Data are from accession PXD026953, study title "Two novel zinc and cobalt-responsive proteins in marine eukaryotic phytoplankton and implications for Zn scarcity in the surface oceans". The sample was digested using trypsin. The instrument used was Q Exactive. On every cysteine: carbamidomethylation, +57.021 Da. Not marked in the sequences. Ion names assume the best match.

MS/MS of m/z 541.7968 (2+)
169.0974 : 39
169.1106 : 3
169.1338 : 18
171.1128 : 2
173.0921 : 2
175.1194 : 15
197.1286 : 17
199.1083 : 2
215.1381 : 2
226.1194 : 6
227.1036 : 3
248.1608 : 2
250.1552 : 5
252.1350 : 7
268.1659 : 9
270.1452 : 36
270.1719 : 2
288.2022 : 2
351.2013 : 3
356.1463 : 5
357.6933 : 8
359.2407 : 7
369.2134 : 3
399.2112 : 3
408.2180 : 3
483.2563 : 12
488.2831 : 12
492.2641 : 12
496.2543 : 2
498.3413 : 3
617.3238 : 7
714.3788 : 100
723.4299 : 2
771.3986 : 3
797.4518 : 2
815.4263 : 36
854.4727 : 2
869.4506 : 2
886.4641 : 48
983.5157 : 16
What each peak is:
m/z 714.3788: y6
m/z 886.4641: y8
m/z 169.0974: internal PA
m/z 270.1452: internal PAT
m/z 815.4263: y7
m/z 169.1338: a2
m/z 197.1286: b2
m/z 983.5157: y9
m/z 175.1194: y1
m/z 488.2831: y4
m/z 483.2563: y9-18^2
m/z 492.2641: y9^2
m/z 268.1659: b3
m/z 357.6933: y6^2
m/z 359.2407: y3
m/z 617.3238: y5
m/z 252.1350: internal PAT-18
m/z 356.1463: internal PEE
m/z 250.1552: b3-18
m/z 351.2013: b4-18
m/z 369.2134: b4
m/z 399.2112: y7-18^2
m/z 227.1036: internal PE
m/z 408.2180: y7^2
m/z 199.1083: internal TP
m/z 173.0921: internal AT
m/z 288.2022: y2
m/z 171.1128: internal TP-28
Candidates:
  VPATPEEALR (confident)
Modifications: none
Calculated monoisotopic mass: 1081.5768 Da
Error: +2.1 ppm
Bonds covered: 9 of 9
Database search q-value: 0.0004
Source protein: Rab GDP dissociation inhibitor (THAPSDRAFT_26136, B8BVN8)
Residues: 121-130
Neutral mass: 1081.579 Da
Residues whose order the peaks leave open: none